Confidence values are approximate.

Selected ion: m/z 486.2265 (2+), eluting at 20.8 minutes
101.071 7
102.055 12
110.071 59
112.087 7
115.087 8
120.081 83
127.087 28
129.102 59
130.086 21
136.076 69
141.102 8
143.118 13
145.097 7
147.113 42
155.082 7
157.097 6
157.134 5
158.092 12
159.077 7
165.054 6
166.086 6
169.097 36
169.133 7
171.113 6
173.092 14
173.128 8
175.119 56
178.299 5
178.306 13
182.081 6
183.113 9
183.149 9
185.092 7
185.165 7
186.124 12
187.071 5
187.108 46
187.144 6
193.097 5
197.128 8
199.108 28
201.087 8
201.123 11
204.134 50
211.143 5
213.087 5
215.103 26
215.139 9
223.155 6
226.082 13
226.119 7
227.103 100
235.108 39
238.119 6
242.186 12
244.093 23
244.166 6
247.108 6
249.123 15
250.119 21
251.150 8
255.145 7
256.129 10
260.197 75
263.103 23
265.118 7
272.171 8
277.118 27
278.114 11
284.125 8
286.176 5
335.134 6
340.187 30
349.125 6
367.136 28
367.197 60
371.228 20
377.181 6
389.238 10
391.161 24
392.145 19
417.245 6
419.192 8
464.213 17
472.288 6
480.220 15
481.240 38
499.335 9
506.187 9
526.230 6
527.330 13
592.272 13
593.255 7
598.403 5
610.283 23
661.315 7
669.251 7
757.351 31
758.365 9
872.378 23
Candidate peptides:
* VDFENYGK (99%)
Modified residues: none | Chemical formula: C44H62N10O15 | Intensity explained: 39% | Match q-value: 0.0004 | Species: Scylla paramamosain | Residues the ladder does not order: none
Assignments:
imm(E)	102.055
imm(F)	120.081
y1-H2O	129.102
y1-NH3	130.086
imm(Y)	136.076
y1	147.113
y2-H2O	186.124
a2	187.108
y2	204.134
b2	215.103
int. NYG	335.134
y3	367.197
int. FEN	391.161
int. DFE	392.145
y4-NH3	464.213
y4	481.240
int. DFEN	506.187
y5-H2O	592.272
y5-NH3	593.255
y5	610.283
y6	757.351
y7	872.378

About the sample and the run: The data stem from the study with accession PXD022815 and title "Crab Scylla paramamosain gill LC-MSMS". Biological source: Scylla paramamosain. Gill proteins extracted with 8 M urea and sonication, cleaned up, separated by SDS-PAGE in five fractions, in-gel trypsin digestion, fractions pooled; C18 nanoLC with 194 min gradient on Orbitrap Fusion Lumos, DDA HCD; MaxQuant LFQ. Proteins were proteolysed with trypsin. Precursors were fragmented using HCD; instrument: Orbitrap Fusion Lumos.